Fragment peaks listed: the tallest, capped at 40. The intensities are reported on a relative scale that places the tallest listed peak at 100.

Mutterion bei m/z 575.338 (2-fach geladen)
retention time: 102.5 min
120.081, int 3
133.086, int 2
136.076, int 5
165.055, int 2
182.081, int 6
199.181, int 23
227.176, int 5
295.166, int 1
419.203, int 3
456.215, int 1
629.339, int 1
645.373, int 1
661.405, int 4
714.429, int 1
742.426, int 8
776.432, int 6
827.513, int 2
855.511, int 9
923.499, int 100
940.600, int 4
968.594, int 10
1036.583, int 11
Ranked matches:
1. IIFDRPLLY	99%
Share of listed intensity explained: 96%
Cleavages seen: 8 of 8
Order not shown by the fragments: none
Fragment matches: 120.081 immonium F, 136.076 immonium Y, 182.081 y1, 199.181 a2, 227.176 b2, 295.166 y2, 419.203 int. FDR, 645.373 b5, 661.405 y5, 714.429 a6, 742.426 b6, 776.432 y6, 827.513 a7, 855.511 b7, 923.499 y7, 940.600 a8, 968.594 b8, 1036.583 y8

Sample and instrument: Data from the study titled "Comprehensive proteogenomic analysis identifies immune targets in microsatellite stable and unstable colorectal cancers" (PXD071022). The material is from Homo sapiens. Recorded for this sample: material: primary tumor tissue (colon); clinical group: colorectal adenocarcinoma; extract: HLA class I peptides (W6/32 immunoprecipitation). Which protease was used? None; the peptides were measured undigested. Which instrument? Orbitrap Ascend.